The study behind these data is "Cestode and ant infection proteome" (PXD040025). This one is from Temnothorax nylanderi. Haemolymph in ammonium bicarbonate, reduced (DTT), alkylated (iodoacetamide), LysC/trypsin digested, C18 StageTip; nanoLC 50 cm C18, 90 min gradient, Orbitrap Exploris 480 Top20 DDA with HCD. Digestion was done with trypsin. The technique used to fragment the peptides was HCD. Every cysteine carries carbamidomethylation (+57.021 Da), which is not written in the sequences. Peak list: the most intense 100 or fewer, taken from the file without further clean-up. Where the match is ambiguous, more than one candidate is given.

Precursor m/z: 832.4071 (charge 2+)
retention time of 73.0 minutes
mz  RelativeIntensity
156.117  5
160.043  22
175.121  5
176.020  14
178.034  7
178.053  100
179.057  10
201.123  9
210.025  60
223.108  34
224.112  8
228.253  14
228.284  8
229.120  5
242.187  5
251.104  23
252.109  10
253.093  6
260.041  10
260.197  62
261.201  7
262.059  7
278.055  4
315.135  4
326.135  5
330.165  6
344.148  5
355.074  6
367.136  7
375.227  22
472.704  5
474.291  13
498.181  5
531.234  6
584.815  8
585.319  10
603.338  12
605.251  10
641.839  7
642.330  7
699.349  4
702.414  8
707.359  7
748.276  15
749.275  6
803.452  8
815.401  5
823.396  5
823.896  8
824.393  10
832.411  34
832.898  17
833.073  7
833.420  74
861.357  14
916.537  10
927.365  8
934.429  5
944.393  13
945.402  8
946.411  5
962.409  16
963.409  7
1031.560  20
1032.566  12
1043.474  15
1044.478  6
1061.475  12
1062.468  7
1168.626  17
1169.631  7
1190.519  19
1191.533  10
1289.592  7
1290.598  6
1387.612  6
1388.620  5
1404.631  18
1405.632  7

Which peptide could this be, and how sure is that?
SYMNHDLTVEVDLK
Confidence in the match: firm, 99%

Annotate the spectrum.
| m/z | ion |
|---|---|
| 201.123 | internal TV |
| 223.108 | a2 |
| 224.112 | a2 isotope |
| 229.120 | internal DL |
| 242.187 | y2-H2O |
| 251.104 | b2 |
| 252.109 | internal NH |
| 253.093 | internal HD |
| 260.197 | y2 |
| 261.201 | y2 isotope |
| 326.135 | internal EVD-H2O |
| 330.165 | internal DLT |
| 344.148 | internal EVD |
| 367.136 | internal NHD |
| 375.227 | y3 |
| 472.704 | b8-H2O++ |
| 474.291 | y4 |
| 498.181 | internal MNHD |
| 531.234 | b9++ |
| 584.815 | y10++ |
| 585.319 | y5-H2O |
| 603.338 | y5 |
| 641.839 | y11++ |
| 702.414 | y6 |
| 707.359 | y12++ |
| 748.276 | b6 |
| 749.275 | b6 isotope |
| 803.452 | y7 |
| 823.396 | precursor-H2O++ |
| 823.896 | precursor-NH3++ |
| 824.393 | precursor-NH3++ isotope |
| 832.411 | precursor++ |
| 861.357 | b7 |
| 916.537 | y8 |
| 944.393 | b8-H2O |
| 945.402 | b8-H2O isotope |
| 946.411 | b8-H2O 2nd isotope |
| 962.409 | b8 |
| 963.409 | b8 isotope |
| 1031.560 | y9 |
| 1032.566 | y9 isotope |
| 1043.474 | b9-H2O |
| 1044.478 | b9-H2O isotope |
| 1061.475 | b9 |
| 1168.626 | y10 |
| 1169.631 | y10 isotope |
| 1190.519 | b10 |
| 1191.533 | b10 isotope |
| 1289.592 | b11 |
| 1290.598 | b11 isotope |
| 1404.631 | b12 |
| 1405.632 | b12 isotope |

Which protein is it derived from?
Apolipophorins (LOC112453878, A0A6J1PMU0, Temnothorax curvispinosus), residues 2085 to 2098 (shared; other genes: 1).

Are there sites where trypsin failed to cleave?
Missed cleavages: none.